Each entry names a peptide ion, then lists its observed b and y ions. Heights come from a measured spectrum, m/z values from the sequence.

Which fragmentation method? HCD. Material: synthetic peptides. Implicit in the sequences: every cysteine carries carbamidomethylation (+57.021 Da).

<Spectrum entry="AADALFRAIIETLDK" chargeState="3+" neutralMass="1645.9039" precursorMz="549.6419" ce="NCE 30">
<MZ>143.081 147.113 258.108 262.140 329.146 373.203 375.224 442.230 476.271 529.814 603.348 605.314 659.890 695.409 718.398 745.399 752.922 788.441 816.436 831.482 902.519 929.520</MZ>
<intensity>30 17 18 17 5 2 6 1 10 3 23 9 25 35 9 2 100 28 4 2 3 2</intensity>
<assignment>"b2" "y1" "b3" "y2" "b4" "b7^2" "y3" "b5" "y4" "y9^2" "y10^2" "y5" "y11^2" "y12^2" "y6" "b7" "y13^2" "y14^2" "b8" "y7" "y8" "b9"</assignment>
</Spectrum>

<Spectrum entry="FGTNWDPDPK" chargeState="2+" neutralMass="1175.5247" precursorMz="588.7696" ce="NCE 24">
<MZ>147.113 205.097 244.166 306.145 359.193 420.188 436.201 456.245 486.725 571.272 606.267 721.294 757.352 871.394 933.374 972.442 1029.464</MZ>
<intensity>3 9 100 6 2 6 2 51 7 20 6 25 20 15 31 8 11</intensity>
<assignment>"y1" "b2" "y2" "b3" "y3" "b4" "y7^2" "y4" "y8^2" "y5" "b5" "b6" "y6" "y7" "b8" "y8" "y9"</assignment>
</Spectrum>

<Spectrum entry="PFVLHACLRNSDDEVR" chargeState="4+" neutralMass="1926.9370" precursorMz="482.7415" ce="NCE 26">
<MZ>175.119 245.128 274.187 297.674 333.192 344.197 403.230 445.542 457.281 470.903 491.228 509.245 518.257 528.923 552.276 561.946 610.969 632.291 633.284 667.810 736.339 763.364 792.881</MZ>
<intensity>5 7 15 20 2 10 5 2 7 7 29 7 10 24 15 51 100 22 5 61 22 2 15</intensity>
<assignment>"y1" "b2" "y2" "b5^2" "b6^2" "b3" "y3" "y11^3" "b4" "b12^3" "y12^3" "b13^3" "y4" "y13^3" "y9^2" "y14^3" "y15^3" "y10^2" "y5" "y11^2" "y12^2" "b13^2" "y13^2"</assignment>
</Spectrum>

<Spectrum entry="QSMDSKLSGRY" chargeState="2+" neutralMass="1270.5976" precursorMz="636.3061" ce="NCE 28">
<MZ>182.081 216.098 338.182 362.211 395.204 405.727 463.241 482.236 528.761 572.277 595.320 723.415 810.447 925.474 1056.514</MZ>
<intensity>3 2 2 4 26 53 8 94 4 4 100 26 28 11 2</intensity>
<assignment>"y1" "b2" "y2" "y6^2" "y3" "y7^2" "y8^2" "y4" "y9^2" "y10^2" "y5" "y6" "y7" "y8" "y9"</assignment>
</Spectrum>

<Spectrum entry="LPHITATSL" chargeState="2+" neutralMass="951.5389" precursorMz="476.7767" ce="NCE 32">
<MZ>110.071 132.102 211.144 219.134 320.182 348.203 461.287 562.335 633.372 734.420 821.452 839.462</MZ>
<intensity>14 96 8 100 5 46 22 12 26 14 12 3</intensity>
<assignment>"imm H" "y1" "b2" "y2" "y3" "b3" "b4" "b5" "b6" "b7" "b8" "y8"</assignment>
</Spectrum>